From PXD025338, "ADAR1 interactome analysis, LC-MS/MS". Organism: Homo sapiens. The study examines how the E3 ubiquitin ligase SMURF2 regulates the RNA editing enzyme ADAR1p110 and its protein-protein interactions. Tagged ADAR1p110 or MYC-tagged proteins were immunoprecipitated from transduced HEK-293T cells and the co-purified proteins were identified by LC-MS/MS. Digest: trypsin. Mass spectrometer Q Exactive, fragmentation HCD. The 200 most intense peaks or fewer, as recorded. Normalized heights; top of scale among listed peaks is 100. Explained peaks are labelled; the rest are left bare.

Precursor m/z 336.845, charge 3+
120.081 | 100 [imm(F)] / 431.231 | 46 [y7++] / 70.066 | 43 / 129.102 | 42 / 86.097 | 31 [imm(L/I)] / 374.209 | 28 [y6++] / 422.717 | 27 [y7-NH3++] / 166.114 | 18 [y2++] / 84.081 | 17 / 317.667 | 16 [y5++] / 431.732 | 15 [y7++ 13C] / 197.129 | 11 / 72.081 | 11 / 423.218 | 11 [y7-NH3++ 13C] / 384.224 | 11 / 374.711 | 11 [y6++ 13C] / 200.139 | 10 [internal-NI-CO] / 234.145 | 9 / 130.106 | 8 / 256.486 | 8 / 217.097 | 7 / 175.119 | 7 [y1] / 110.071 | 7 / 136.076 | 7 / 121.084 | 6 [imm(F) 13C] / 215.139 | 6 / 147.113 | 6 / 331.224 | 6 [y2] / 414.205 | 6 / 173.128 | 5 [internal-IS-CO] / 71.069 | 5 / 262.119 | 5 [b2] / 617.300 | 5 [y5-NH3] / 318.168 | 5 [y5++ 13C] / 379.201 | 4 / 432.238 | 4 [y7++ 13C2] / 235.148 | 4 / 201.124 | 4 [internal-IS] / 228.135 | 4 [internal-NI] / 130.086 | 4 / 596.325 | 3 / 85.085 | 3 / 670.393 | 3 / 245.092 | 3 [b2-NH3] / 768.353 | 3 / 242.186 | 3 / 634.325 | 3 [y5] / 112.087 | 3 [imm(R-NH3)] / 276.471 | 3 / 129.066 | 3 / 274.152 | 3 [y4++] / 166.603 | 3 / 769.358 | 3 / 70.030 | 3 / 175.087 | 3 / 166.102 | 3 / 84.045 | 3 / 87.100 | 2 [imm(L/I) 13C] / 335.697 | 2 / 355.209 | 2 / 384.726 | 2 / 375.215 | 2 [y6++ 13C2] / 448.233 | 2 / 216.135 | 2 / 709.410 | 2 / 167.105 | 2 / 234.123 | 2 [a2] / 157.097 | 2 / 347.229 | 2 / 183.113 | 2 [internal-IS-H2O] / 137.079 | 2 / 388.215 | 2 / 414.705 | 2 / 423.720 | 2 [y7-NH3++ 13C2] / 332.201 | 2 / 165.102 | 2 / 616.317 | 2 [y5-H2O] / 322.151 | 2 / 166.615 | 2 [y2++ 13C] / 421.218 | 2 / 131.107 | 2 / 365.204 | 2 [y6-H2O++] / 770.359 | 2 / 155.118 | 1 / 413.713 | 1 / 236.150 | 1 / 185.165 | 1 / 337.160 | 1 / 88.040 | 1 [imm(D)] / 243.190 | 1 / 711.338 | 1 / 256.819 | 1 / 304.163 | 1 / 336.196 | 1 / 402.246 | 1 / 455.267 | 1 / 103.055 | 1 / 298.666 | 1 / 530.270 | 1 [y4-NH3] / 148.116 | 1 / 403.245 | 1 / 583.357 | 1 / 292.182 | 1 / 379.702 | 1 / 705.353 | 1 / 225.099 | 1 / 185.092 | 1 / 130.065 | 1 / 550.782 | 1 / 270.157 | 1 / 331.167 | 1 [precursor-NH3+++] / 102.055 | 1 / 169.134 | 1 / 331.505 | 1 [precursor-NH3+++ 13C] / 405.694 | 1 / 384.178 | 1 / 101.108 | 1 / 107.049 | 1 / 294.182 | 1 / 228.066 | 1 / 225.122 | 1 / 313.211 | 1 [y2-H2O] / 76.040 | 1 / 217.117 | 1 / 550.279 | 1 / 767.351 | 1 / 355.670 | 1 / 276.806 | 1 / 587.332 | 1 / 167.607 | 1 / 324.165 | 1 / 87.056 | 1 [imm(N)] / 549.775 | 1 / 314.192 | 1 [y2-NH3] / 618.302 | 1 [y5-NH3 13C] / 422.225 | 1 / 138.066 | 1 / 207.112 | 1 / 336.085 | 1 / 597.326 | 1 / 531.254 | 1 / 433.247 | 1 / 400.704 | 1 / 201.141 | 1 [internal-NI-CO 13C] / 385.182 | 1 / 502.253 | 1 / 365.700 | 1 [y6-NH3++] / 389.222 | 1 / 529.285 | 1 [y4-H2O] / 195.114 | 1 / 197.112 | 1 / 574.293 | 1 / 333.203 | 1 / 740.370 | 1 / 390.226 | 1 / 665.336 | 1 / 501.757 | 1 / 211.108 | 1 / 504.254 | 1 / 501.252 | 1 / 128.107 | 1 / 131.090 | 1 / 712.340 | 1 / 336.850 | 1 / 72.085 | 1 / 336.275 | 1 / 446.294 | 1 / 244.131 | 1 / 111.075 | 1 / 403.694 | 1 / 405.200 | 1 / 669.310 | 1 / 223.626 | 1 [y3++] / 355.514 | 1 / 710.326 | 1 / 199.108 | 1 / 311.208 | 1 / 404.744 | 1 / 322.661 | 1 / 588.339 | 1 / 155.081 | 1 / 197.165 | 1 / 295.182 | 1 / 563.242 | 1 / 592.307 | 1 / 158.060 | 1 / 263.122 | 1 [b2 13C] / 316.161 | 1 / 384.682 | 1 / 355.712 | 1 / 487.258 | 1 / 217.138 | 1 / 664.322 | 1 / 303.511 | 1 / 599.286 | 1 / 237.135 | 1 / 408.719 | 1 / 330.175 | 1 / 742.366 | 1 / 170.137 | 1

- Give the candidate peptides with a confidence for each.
  - FNISTDRR	secure
Probable co-eluting peptide: EIPSHVLSK/3 at m/z 337.19, with y1 147.113, y2 234.145, y3 347.229, y4 446.294, y5 583.357, y6 670.393